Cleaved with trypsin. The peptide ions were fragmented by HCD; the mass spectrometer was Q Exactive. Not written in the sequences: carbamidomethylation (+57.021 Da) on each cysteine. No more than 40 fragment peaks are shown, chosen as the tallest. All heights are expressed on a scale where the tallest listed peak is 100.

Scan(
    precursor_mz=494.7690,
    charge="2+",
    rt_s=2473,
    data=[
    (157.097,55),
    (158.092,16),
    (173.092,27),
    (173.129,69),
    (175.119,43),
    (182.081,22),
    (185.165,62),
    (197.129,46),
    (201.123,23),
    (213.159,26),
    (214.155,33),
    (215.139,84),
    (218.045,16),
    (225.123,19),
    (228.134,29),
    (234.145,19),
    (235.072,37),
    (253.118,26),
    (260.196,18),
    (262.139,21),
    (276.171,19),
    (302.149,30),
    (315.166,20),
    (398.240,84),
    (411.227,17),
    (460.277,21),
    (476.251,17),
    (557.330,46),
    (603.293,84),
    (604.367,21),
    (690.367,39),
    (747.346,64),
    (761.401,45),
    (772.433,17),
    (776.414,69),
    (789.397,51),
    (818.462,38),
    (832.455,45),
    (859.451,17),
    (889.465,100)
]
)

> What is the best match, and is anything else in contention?
VGAATEAELK (confident)

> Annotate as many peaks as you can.
260.196  y2
460.277  y4
690.367  y6
761.401  y7
889.465  y9
157.097  b2
228.134  b3

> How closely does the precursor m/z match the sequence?
Calculated m/z: 494.7691; error: -0.2 ppm.

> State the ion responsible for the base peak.
At m/z 889.465 the ion is y9, which denotes the last 9 residues (GAATEAELK), charge 1+.

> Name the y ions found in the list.
y2, y4, y6, y7 and y9.